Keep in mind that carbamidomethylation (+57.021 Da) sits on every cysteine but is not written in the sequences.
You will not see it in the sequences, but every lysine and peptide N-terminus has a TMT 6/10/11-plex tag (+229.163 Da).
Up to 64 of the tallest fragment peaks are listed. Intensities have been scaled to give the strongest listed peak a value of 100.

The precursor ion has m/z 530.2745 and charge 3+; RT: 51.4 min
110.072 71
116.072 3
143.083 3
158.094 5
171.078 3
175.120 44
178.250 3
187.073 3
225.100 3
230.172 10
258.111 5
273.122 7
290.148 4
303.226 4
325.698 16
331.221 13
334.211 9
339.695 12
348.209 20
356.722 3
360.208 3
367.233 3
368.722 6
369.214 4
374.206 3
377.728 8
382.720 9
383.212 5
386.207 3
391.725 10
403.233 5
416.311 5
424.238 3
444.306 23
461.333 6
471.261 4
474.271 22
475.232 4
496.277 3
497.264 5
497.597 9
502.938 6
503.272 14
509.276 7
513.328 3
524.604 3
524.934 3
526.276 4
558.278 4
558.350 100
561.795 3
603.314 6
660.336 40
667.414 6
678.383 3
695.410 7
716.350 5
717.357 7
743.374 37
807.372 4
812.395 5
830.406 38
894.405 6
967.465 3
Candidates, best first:
* TLNHSM[Oxidation]GEALDR - 99%
Mods: oxidation on M6
Chemical formula: C62[13C]4H110N19[15N]O23S
Mass error: +8.7 ppm
Explained intensity: 78%
Protein match: Outer membrane efflux protein (Dhaf_4480, B8FWI3)
Protein positions: 189-200
Taxon: Desulfitobacterium hafniense
Observed mass: 1587.802 Da
Peptide ends: one end was not made by the enzyme
Peak identities:
mz,ion
558.350,b3+
110.072,immonium H
175.120,y1+
660.336,y6+
830.406,y8-CH4SO+
743.374,y7-CH4SO+
444.306,b2+
474.271,y4+
348.209,b4++
331.221,b1+
339.695,b4-NH3++
230.172,whole tag
391.725,b5++
382.720,b5-H2O++
695.410,b4+
273.122,y2-NH3+
894.405,y8+
603.314,y5+
667.414,a4+
158.094,y1-NH3+
383.212,b5-NH3++
403.233,y3+
258.111,internal-GEA
416.311,a2+
807.372,y7+
558.278,b8++
290.148,y2+
303.226,a1+
386.207,y3-NH3+
524.934,prec-NH3+++ iso1
524.604,prec-NH3+++
678.383,b4-NH3+
225.100,internal-HS
187.073,internal-GE
967.465,y9-CH4SO+

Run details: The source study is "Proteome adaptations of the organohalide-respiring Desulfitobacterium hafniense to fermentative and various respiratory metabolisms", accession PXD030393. Sample species: Desulfitobacterium hafniense DCB-2. Conditions of this sample: strain: DCB-2; material: cells; extract: OFF-Gel peptide fraction; fraction: 05. Digestion: trypsin. These are HCD spectra acquired on Orbitrap Fusion Lumos.